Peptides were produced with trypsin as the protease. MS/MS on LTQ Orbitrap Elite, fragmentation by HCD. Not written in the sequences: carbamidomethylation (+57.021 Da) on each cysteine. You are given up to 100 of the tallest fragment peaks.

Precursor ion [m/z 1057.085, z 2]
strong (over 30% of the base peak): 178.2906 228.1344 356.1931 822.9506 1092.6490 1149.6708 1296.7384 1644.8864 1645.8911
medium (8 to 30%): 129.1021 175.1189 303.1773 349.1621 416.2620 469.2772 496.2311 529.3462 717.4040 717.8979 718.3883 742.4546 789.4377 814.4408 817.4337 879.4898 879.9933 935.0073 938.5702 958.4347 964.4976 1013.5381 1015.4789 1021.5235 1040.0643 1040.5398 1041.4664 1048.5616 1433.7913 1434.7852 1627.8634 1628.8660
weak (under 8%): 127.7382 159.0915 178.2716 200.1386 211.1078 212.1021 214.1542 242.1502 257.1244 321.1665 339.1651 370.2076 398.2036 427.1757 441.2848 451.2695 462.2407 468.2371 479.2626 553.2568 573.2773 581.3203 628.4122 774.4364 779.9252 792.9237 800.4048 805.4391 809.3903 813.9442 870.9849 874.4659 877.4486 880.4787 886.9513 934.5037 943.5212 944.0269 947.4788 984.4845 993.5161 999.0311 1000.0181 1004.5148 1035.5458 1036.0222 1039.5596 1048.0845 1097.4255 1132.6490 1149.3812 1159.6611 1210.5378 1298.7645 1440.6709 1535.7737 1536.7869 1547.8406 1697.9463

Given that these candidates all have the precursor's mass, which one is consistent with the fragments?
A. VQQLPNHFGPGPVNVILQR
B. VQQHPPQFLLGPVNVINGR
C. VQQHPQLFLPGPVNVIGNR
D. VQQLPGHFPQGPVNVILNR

A. Compare the matched b and y ions: 24 for A, 6 for B, 5 for C and 11 for D.

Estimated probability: 99%
Ion assignments:
1149.6708 → y(11)
356.1931 → b(3)
1645.8911 → y(15) isotope
1644.8864 → y(15)
822.9506 → y(15)++
1296.7384 → y(12)
228.1344 → b(2)
1092.6490 → y(10)
1048.5616 → p-NH3++
175.1189 → y(1)
964.4976 → b(8)
717.4040 → y(13)++
1434.7852 → y(13) isotope
814.4408 → y(15)-NH3++
879.9933 → y(16)++ isotope
469.2772 → b(4)
416.2620 → y(3)
1433.7913 → y(13)
817.4337 → b(7)
935.0073 → y(17)-NH3++
529.3462 → y(4)
349.1621 → internal-PNH
879.4898 → y(16)++
1021.5235 → b(9)
496.2311 → internal-PNHF
303.1773 → y(2)
938.5702 → y(8)
1628.8660 → y(15)-NH3 isotope
742.4546 → y(6)
789.4377 → a(7)
1627.8634 → y(15)-NH3
242.1502 → internal-QL
257.1244 → internal-QQ
1547.8406 → y(14)
1132.6490 → y(11)-NH3
944.0269 → y(17)++ isotope
211.1078 → b(2)-NH3
214.1542 → internal-QL-CO
947.4788 → b(8)-NH3
943.5212 → y(17)++
370.2076 → internal-QQL
800.4048 → b(7)-NH3
212.1021 → internal-PN
999.0311 → y(18)-NH3++
870.9849 → y(16)-NH3++
339.1651 → b(3)-NH3
792.9237 → b(15)++
451.2695 → b(4)-H2O
628.4122 → y(5)
1048.0845 → p-H2O++
441.2848 → a(4)
200.1386 → a(2)